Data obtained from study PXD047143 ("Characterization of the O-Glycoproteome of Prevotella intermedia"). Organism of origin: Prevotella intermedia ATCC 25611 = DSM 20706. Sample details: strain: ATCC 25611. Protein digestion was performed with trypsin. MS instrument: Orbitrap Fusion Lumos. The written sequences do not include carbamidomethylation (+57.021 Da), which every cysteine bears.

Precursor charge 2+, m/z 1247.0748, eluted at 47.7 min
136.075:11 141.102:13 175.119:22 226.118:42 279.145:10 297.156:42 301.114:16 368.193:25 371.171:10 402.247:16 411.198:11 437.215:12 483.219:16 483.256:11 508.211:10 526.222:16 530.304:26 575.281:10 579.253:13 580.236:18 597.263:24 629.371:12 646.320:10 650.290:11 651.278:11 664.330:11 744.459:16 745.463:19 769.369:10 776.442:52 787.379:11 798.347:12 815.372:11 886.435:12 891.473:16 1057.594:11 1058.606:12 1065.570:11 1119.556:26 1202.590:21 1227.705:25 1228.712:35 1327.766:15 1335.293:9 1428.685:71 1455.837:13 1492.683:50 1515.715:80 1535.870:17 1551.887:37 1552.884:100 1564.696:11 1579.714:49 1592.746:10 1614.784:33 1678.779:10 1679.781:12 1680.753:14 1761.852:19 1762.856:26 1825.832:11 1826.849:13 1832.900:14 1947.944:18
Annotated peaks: a2 = 141.102; y1 = 175.119; b3-H2O = 279.145; b3 = 297.156; internal AS(+27.99)N = 301.114; b4 = 368.193; y3 = 402.247; b5 = 483.219; internal PQAS(+27.99)N = 526.222; y4 = 530.304; b6-H2O = 579.253; b6-NH3 = 580.236; b6 = 597.263; y5 = 629.371; b7-H2O = 650.290; b7-NH3 = 651.278; y6 = 776.442; b8-NH3 = 798.347; b8 = 815.372; y7 = 891.473; y9 = 1119.556; y10-CH4SO = 1202.590; y12-CH4SO = 1428.685; y12 = 1492.683; y13-CH4SO = 1515.715; y13 = 1579.714; y14-CH4SO = 1614.784; y14 = 1678.779; y14 13C = 1679.781; y15-CH4SO = 1761.852; y15-CH4SO 13C = 1762.856; y16-CH4SO = 1832.900
Putative peptide: APQAS(+27.99)NAFVSPEM(+15.99)NNDFVQNLR
Confidence in the match: high
Modified residues: formylation on S5 and oxidation on M13; Chemical formula: C106H161N31O37S; Monoisotopic mass: 2492.1390 Da; Mass error: -1.6 ppm; Explained intensity: 58%; Cleavages seen: 14 of 21; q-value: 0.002